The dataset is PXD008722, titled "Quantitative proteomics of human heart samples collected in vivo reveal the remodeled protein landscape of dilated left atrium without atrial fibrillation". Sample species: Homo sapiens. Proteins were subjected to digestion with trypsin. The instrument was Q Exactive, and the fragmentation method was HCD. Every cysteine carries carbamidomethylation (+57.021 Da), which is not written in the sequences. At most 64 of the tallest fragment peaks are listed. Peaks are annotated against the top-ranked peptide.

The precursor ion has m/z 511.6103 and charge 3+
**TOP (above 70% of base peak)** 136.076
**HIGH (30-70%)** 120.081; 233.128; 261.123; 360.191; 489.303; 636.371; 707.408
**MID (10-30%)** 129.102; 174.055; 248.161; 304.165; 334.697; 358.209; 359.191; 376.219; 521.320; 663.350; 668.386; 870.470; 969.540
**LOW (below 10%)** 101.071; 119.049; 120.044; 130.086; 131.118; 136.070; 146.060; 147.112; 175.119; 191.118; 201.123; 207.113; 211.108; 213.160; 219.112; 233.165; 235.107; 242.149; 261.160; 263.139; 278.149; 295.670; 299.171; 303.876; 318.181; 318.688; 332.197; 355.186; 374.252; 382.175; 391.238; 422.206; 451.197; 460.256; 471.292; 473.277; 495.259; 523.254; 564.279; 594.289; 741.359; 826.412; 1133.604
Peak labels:
147.112 y1
248.161 y2
376.219 y3
489.303 y4
636.371 y5
318.688 y5^2
707.408 y6
870.470 y7
969.540 y8
304.165 b2
564.279 b4
663.350 b5
826.412 b6
129.102 y1-18
130.086 y1-17
358.209 y3-18
359.191 y3-17
471.292 y4-18
191.118 internal-AF-28
207.113 internal-YA-28
219.112 internal-AF
233.128 internal-PY-28
233.165 internal-FL-28
235.107 internal-YA
242.149 internal-LQ
261.123 internal-PY
261.160 internal-FL
263.139 internal-YV
332.197 internal-AFL
360.191 internal-PYV
382.175 internal-YAF
451.197 internal-W[+3.9949]PY
460.256 internal-AFLQ
495.259 internal-YAFL
523.254 internal-PYVY
594.289 internal-PYVYA
741.359 internal-PYVYAF
101.071 immonium Q
120.081 immonium F
136.076 immonium Y
What it could be:
  IW[+3.9949]PYVYAFLQTK | fairly confident
Modified residues: oxidation to kynurenine on W2
Calculated monoisotopic mass: 1531.8075 Da
Bonds covered: 9 of 11
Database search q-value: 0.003
Protein: GTP:AMP phosphotransferase AK3, mitochondrial (AK3, Q9UIJ7)
Measured neutral mass: 1531.809 Da
Order taken from the database: I1-W2, P3-Y4